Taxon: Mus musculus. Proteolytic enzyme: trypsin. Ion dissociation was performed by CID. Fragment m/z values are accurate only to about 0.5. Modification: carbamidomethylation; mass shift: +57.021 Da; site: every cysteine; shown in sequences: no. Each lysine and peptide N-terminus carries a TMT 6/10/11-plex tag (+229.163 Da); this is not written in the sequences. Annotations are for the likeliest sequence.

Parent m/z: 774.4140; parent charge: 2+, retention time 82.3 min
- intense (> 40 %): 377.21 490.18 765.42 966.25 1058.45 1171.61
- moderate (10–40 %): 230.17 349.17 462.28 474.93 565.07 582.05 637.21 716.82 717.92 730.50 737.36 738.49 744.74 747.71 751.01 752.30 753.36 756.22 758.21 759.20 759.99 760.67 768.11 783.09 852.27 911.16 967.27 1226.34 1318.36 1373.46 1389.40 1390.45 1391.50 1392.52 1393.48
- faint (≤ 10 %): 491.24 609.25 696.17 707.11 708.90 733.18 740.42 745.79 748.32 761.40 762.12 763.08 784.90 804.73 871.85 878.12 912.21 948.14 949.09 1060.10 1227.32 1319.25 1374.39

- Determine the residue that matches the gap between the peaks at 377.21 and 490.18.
  The peaks are 112.97 apart, matching leucine or isoleucine (L/I) with residue mass 113.08.

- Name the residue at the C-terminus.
  Arginine (R).

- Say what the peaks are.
  582.05 = y4 | 696.17 = y5 +N | 783.09 = y6 +S | 911.16 = y7 +Q | 1058.45 = y8 +F | 1171.61 = y9 +I | 377.21 = b1 +F | 490.18 = b2 +I | 637.21 = b3 +F | 852.27 = b5 +QS | 966.25 = b6 +N | 1226.34 = b8 +PY | 1373.46 = b9 +F | 565.07 = y4-NH3 | 748.32 = b4-NH3 | 349.17 = a1 | 462.28 = a2 | 609.25 = a3 | 737.36 = a4 | 765.42 = precursor-H2O++ | 491.24 = b2 isotope | 912.21 = y7 isotope | 967.27 = b6 isotope | 1227.32 = b8 isotope | 1374.39 = b9 isotope

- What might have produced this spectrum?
  FIFQSNPYFR
P(correct): 99%
Competing matches: none close

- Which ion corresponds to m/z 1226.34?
  The peak at m/z 1226.34 is b8: the first 8 residues (FIFQSNPY), charge 1+.

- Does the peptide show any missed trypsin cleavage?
  Zero.

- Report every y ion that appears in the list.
  y4, y5, y6, y7, y8 and y9.

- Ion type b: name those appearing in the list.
  b1, b2, b3, b5, b6, b8 and b9.